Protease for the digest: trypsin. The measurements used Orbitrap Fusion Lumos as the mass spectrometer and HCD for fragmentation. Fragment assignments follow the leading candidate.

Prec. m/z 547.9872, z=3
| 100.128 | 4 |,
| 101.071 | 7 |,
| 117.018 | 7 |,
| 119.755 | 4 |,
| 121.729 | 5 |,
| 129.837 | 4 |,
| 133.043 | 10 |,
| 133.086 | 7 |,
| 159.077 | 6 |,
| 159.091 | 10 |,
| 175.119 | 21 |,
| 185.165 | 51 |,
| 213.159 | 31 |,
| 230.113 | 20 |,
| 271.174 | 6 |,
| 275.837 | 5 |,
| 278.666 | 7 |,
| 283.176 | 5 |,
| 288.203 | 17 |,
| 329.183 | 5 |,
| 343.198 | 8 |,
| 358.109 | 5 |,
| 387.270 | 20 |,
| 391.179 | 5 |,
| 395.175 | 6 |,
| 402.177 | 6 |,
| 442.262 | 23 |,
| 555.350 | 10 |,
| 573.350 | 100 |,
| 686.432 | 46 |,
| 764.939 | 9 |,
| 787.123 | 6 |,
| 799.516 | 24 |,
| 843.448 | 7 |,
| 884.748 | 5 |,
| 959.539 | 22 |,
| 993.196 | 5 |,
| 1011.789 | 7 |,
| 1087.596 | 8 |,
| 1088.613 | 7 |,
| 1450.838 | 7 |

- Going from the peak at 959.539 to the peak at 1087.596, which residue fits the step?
  It works out to 128.057, which fits glutamine (Q) (residue mass 128.059).

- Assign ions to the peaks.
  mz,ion
175.119,y1 +R
288.203,y2 +L
387.270,y3 +V
573.350,y4 +W
686.432,y5 +I
799.516,y6 +L
959.539,y7 +C[+57.0215]
1087.596,y8 +Q
213.159,b2 +VI
442.262,b5 +TGA
555.350,b6 +L
271.174,y2-NH3
278.666,y4-NH3²⁺
185.165,a2
159.077,internal-TG
230.113,internal-TGA
343.198,internal-ITGA
402.177,internal-LQC[+57.0215]
101.071,immonium Q
133.043,immonium C(cam)
159.091,immonium W

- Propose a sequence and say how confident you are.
  1. VITGALQC[+57.0215]LIWVLR (0.99)

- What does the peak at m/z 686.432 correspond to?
  m/z 686.432 is assigned as y5, that is, the last 5 residues (IWVLR), charge 1+.